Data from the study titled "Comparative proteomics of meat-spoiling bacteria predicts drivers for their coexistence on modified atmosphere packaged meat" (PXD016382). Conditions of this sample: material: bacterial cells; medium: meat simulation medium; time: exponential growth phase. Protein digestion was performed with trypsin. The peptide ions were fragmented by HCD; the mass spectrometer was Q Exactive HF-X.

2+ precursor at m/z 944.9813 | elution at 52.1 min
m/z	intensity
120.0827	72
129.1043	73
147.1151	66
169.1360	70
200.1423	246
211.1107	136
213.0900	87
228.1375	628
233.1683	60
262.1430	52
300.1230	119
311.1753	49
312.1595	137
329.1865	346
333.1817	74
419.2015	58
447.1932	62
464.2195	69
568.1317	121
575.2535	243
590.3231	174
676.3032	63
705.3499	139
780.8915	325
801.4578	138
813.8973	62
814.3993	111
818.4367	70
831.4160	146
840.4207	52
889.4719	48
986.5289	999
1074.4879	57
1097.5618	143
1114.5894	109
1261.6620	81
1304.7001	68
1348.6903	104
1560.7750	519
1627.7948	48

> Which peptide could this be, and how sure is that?
1) NLTPDSFQPALDSGLADK (prob. 99%)

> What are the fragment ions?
[(120.0827, "imm. F"), (129.1043, "y(1)-H2O"), (147.1151, "y(1)"), (200.1423, "a(2)"), (211.1107, "b(2)-NH3"), (213.0900, "int(PD)"), (228.1375, "b(2)"), (262.1430, "y(2)"), (300.1230, "int(PDS)"), (311.1753, "b(3)-H2O"), (312.1595, "b(3)-NH3"), (329.1865, "b(3)"), (333.1817, "y(3)"), (447.1932, "int(PDSF)"), (575.2535, "int(PDSFQ)"), (590.3231, "y(6)"), (705.3499, "y(7)"), (780.8915, "y(15)++"), (818.4367, "y(8)"), (831.4160, "y(16)++"), (889.4719, "y(9)"), (986.5289, "y(10)"), (1097.5618, "y(11)-NH3"), (1114.5894, "y(11)"), (1261.6620, "y(12)"), (1348.6903, "y(13)"), (1560.7750, "y(15)")]

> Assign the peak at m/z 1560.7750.
m/z 1560.7750, ion y(15), the last 15 residues (PDSFQPALDSGLADK), charge 1+.

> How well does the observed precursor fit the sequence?
m/z calculated: 944.9680. Resulting error: +14.1 ppm.

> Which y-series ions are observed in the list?
y1, y2, y3, y6, y7, y8, y9, y10, y11, y12, y13, y15 and y16.

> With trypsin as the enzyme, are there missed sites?
No site was missed.